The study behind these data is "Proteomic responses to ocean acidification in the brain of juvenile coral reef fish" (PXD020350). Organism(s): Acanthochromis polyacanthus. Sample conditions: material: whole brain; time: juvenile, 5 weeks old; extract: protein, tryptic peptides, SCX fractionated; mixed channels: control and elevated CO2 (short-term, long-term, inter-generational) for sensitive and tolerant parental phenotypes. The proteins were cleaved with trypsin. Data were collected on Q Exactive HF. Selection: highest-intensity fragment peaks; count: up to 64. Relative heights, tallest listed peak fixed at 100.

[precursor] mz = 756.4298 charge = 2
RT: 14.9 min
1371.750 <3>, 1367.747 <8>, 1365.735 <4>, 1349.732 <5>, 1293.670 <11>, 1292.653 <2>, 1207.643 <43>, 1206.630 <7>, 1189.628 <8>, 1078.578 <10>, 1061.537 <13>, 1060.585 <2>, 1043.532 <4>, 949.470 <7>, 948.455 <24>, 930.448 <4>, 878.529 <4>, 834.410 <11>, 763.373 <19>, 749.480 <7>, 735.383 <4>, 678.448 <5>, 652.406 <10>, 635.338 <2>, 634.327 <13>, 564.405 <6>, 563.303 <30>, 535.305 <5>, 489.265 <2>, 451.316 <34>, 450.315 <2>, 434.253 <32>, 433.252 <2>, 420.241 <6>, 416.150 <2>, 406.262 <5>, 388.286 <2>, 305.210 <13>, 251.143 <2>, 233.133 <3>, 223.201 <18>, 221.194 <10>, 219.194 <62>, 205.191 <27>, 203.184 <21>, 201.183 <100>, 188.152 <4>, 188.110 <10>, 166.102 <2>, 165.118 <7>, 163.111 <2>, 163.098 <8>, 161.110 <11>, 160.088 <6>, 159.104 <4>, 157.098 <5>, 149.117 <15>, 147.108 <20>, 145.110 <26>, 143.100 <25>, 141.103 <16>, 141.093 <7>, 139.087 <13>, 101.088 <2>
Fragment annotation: 305.210 is intact tag | 406.262 is a1 | 434.253 is b1 | 451.316 is y1 | 535.305 is a2 | 563.303 is b2 | 564.405 is y2 | 634.327 is b3 | 678.448 is y3 | 735.383 is a4 | 749.480 is y4 | 763.373 is b4 | 834.410 is b5 | 878.529 is y5 | 930.448 is b6-H2O | 948.455 is b6 | 1043.532 is b7-H2O | 1060.585 is y7-H2O | 1061.537 is b7
Leading candidate: (itraq8)-EEAEANLK(itraq8), firm
Formula: C51[13C]14H110N16[15N]2O22
Mass error: -0.1 ppm
Intensity explained: 30%
Bonds covered: 7 of 7
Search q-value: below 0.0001
Source protein: Internexin neuronal intermediate filament protein, alpha b (A0A3Q1F529)
Protein's organism: Acanthochromis polyacanthus
Neutral mass: 1510.845 Da
Order not shown by the fragments: none